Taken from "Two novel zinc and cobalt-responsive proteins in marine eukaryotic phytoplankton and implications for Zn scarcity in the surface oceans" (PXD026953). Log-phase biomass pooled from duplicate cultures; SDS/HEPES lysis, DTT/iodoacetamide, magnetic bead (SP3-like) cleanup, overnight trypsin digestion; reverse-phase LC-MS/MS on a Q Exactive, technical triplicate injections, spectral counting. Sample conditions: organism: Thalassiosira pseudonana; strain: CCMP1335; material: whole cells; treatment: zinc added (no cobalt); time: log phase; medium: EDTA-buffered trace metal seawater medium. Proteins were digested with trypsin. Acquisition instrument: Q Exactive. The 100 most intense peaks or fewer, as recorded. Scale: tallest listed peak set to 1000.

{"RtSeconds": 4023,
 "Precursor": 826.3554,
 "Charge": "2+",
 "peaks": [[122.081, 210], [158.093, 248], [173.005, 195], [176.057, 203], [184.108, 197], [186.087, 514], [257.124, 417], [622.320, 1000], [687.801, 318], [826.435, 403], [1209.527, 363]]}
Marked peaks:
158.093: a2
186.087: b2
257.124: b3
622.320: y5
1209.527: y10
Call: NAAADDEEVDPSQYK
Conf.: 90%
Molecular formula: C68H102N18O30
Backbone bonds with an ion: 4 of 14
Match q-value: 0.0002
Protein: Lysine--tRNA ligase (THAPSDRAFT_29232, B8C7D6)
Location: 68-82
Stretches of unproven order: N1-A2, A4-D5, D6-D10, P11-K15